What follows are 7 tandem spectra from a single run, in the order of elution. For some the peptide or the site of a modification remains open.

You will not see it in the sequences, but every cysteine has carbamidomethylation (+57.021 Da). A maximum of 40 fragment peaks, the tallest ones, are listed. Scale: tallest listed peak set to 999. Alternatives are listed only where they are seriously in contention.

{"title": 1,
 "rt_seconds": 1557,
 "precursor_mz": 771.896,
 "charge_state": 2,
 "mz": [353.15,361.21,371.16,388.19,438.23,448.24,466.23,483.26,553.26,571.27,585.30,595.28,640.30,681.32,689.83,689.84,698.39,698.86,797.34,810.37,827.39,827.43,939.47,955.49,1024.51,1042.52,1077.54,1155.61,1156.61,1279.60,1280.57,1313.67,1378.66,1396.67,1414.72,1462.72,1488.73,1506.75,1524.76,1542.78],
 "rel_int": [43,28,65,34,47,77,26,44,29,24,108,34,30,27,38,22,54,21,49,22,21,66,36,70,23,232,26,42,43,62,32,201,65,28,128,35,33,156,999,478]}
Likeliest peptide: QTGTISQQ[Deamidated]LHSDVK
Estimated probability: 0.95
Backbone bonds with an ion: 11 of 13
Peak assignments: [(1542.78, "parent+"), (1042.52, "y9+"), (1313.67, "y12+"), (1414.72, "y13+"), (585.30, "y5+"), (448.24, "y4+"), (955.49, "y8+"), (827.43, "y7+"), (371.16, "b4-NH3+"), (1378.66, "b13-H2O+"), (1279.60, "b12-H2O+"), (698.39, "y6+"), (483.26, "b5-H2O+"), (1156.61, "y10+ isotope"), (1155.61, "y10+"), (689.83, "b13-H2O++"), (388.19, "b4+"), (1280.57, "b12-NH3+"), (640.30, "b12-H2O++"), (361.21, "y3+"), (1396.67, "b13+"), (1077.54, "b10-H2O+"), (571.27, "b6-NH3+"), (1024.51, "y9-H2O+"), (698.86, "y13-H2O++"), (827.39, "b8-H2O+")]

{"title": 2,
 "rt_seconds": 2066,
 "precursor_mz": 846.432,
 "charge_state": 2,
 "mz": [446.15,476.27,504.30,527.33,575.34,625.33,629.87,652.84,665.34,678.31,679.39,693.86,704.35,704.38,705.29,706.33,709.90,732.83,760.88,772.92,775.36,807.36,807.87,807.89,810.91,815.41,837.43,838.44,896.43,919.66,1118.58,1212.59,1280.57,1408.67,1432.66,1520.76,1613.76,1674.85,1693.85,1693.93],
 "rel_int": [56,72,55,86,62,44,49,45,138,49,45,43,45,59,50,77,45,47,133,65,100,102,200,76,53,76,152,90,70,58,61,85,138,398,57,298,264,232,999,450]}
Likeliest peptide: GLIKN[Deamidated]DNTMEVTDLK
Estimated probability: 0.30
Alternatives: GLIKNDN[Deamidated]TMEVTDLK, 0.20; GLIKNDNTMEVTDLK isolated at M+1, 0.15
Peak assignments for the leading candidate: [(1408.67, "y12+"), (837.43, "parent-H2O++"), (1280.57, "y11+"), (476.27, "y4+"), (575.34, "y5+"), (704.38, "y6+"), (1432.66, "b13+")]

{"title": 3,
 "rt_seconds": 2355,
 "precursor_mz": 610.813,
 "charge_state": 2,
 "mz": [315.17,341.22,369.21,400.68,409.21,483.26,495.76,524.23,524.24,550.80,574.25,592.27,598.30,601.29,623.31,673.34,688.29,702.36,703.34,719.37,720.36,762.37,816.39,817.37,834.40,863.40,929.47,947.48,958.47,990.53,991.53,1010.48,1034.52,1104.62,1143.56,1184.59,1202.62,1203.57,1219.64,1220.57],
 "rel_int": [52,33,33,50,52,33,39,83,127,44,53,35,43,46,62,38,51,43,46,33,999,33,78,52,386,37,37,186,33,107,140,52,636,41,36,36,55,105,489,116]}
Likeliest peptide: SVSLNPVN[Deamidated]FDK
Estimated probability: 0.99
Backbone bonds with an ion: 7 of 10
Peak assignments: [(720.36, "y6+"), (1034.52, "y9+"), (834.40, "y7+"), (947.48, "y8+"), (524.24, "y4+"), (816.39, "y7-H2O+"), (623.31, "y5+"), (574.25, "internal-PVN[Deamidated]FD"), (409.21, "y3+"), (817.37, "y7-NH3+"), (315.17, "internal-SLN"), (929.47, "y8-H2O+"), (369.21, "b4-H2O+"), (483.26, "b5-H2O+")]

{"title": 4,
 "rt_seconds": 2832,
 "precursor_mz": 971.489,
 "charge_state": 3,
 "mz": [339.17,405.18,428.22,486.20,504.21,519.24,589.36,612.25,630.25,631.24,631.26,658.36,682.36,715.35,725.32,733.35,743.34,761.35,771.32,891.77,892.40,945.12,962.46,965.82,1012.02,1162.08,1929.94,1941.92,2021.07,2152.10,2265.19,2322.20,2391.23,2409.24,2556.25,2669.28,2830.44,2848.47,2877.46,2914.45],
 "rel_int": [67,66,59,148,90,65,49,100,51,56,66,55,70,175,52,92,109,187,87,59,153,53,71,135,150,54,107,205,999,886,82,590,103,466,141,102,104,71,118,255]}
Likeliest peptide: EINM[Oxidation]SGIMPGNYIISVETQTQ[Deamidated]TVNKK
Estimated probability: 0.40
Alternatives: EINM[Oxidation]SGIMPGNYIISVETQ[Deamidated]TQTVNKK, 0.35
Peak assignments for the leading candidate: [(2021.07, "y18+"), (2152.10, "y19+"), (2322.20, "y21+"), (2409.24, "y22+"), (761.35, "b7+"), (892.40, "b8+"), (486.20, "b4-H2O+"), (2556.25, "y23+"), (965.82, "parent-NH3+++"), (743.34, "b7-H2O+"), (2391.23, "y22-H2O+"), (504.21, "b4+"), (2265.19, "y20+"), (682.36, "y12++"), (339.17, "b3-H2O+"), (405.18, "internal-M[Oxidation]SGI"), (631.24, "b6-NH3+"), (658.36, "internal-PGNYII"), (630.25, "b6-H2O+"), (589.36, "y5+")]

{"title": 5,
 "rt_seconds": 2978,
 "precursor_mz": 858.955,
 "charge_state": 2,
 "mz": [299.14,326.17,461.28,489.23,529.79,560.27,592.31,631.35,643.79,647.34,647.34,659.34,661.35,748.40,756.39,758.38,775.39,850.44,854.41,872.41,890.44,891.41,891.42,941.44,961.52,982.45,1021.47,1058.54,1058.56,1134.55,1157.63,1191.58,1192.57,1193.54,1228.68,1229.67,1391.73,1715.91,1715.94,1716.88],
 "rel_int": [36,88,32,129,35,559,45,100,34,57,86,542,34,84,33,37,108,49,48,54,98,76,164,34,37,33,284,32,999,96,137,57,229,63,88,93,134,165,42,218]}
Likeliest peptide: N[Deamidated]PIYAVPNVGVMSGIGK
Estimated probability: 0.95
Backbone bonds with an ion: 8 of 16
Peak assignments: [(1058.56, "y11+"), (560.27, "b5+"), (659.34, "b6+"), (1157.63, "y12+"), (1391.73, "y14+"), (489.23, "b4+"), (631.35, "a6+"), (326.17, "b3+"), (1228.68, "y13+"), (748.40, "y8+"), (850.44, "parent-NH3++"), (592.31, "y6+"), (961.52, "y10+"), (529.79, "y11++"), (756.39, "b7+"), (461.28, "y5+")]

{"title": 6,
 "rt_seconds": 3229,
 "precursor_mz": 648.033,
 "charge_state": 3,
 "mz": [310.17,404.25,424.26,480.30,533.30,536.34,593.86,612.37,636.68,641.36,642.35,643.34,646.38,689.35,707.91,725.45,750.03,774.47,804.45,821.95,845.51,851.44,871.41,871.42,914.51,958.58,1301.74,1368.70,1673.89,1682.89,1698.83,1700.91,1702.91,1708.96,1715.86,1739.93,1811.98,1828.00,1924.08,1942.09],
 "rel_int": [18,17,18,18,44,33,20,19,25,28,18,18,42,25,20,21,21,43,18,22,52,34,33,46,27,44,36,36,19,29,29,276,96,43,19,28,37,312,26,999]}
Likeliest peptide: IKGDNIDN[Deamidated]ILAKIEAVSK
Estimated probability: 0.99
Backbone bonds with an ion: 12 of 17
Peak assignments: [(1942.09, "parent+"), (1700.91, "y16+"), (845.51, "y8+"), (958.58, "y9+"), (533.30, "y5+"), (774.47, "y7+"), (1708.96, "b16+"), (646.38, "y6+"), (1811.98, "y17-NH3+"), (1301.74, "y12+"), (871.41, "b8+"), (536.34, "y10++"), (1682.89, "y16-H2O+"), (641.36, "b6+"), (593.86, "y11++"), (707.91, "y13++"), (642.35, "parent-NH3+++"), (404.25, "y4+")]

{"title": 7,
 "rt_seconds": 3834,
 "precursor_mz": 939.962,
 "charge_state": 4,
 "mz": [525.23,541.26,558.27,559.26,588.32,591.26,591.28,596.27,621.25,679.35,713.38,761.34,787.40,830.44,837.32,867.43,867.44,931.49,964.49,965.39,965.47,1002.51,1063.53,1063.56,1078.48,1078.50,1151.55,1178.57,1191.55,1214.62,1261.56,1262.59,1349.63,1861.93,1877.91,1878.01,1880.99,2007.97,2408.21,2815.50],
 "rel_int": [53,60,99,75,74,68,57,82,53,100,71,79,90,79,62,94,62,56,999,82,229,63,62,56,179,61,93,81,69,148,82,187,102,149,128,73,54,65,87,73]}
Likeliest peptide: N[Deamidated]GTFEASEQILASPTSTATPVTNLFDVPSTAYNGVR
Estimated probability: 0.75
Peak assignments: [(964.49, "y9+"), (1262.59, "b12+"), (1078.48, "b10+"), (1349.63, "b13+"), (679.35, "y6+"), (867.43, "y8+"), (2408.21, "y23+"), (965.39, "b9+"), (1178.57, "y11+"), (1191.55, "b11+"), (1002.51, "y19-H2O++"), (837.32, "b8+"), (591.28, "y5-NH3+"), (1063.56, "y10+"), (621.25, "b6+")]

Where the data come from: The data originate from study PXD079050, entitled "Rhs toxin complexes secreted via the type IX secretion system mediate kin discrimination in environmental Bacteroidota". Derived from Chryseobacterium nematophagum. Experimental condition: material: culture supernatant (secreted proteins); genotype: wild type; time: overnight culture; extract: TCA precipitation. Digestion: trypsin. Mass spectrometer used: timsTOF HT.